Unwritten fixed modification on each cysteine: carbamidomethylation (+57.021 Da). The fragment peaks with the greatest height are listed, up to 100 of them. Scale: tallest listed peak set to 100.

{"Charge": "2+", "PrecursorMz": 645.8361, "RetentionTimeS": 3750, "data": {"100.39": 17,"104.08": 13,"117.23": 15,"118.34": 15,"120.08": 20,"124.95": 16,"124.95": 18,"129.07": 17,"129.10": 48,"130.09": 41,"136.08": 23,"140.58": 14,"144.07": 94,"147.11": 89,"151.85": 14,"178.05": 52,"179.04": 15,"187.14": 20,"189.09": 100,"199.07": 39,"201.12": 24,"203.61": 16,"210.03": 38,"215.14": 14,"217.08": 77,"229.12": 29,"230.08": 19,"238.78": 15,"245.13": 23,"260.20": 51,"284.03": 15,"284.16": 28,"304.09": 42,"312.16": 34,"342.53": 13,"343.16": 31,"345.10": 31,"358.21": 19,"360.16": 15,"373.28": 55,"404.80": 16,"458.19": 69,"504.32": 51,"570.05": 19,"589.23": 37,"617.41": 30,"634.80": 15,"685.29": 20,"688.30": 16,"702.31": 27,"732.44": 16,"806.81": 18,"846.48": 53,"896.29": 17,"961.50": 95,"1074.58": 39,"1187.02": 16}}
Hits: {"DTLDNDIMLIK": "99%"}
Mods: none; Elemental formula: C55H95N13O20S; Calculated mass: 1289.6537 Da; Share of listed intensity explained: 61%; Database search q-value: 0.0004; Protein: Trypsin-3 (PRSS3, P35030); Protein positions: 159-169; Organism: Homo sapiens; Precursor neutral mass: 1289.658 Da
Matched peaks:
- 129.10: y1-H2O
- 130.09: y1-NH3
- 147.11: y1
- 187.14: TL-CO internal
- 189.09: a2
- 199.07: b2-H2O
- 201.12: LD-CO internal
- 215.14: TL internal
- 217.08: b2
- 229.12: LD internal
- 230.08: DN internal
- 245.13: IM internal
- 260.20: y2
- 312.16: b3-H2O
- 343.16: LDN internal
- 345.10: DND internal
- 358.21: IML internal
- 360.16: DIM internal
- 373.28: y3
- 458.19: LDND internal
- 504.32: y4
- 617.41: y5
- 732.44: y6
- 846.48: y7
- 961.50: y8
- 1074.58: y9

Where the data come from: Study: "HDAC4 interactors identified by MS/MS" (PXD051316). The sample comes from Homo sapiens. The study investigates how HDAC4 forms a complex with HDAC1/HDAC2 to deacetylate H2BK120 and support homologous recombination DNA repair, and how HDAC4 degradation contributes to senescence. For interactor discovery, GFP-tagged HDAC4 was pulled down from leiomyosarcoma cell lysates with GFP-Trap beads (V5-Trap beads as control) and the co-purified proteins were identified by LC-MS/MS. Recorded for this sample: strain: SK-LMS-1; material: cell lysate; genotype: HDAC4-GFP expression; treatment: HDAC4-GFP pull-down (GFP-Trap beads); extract: immunoprecipitate, in-gel trypsin digest; method: nano LC-MS/MS, Top20 data-dependent acquisition. The protease here was trypsin. Fragmentation technique: HCD.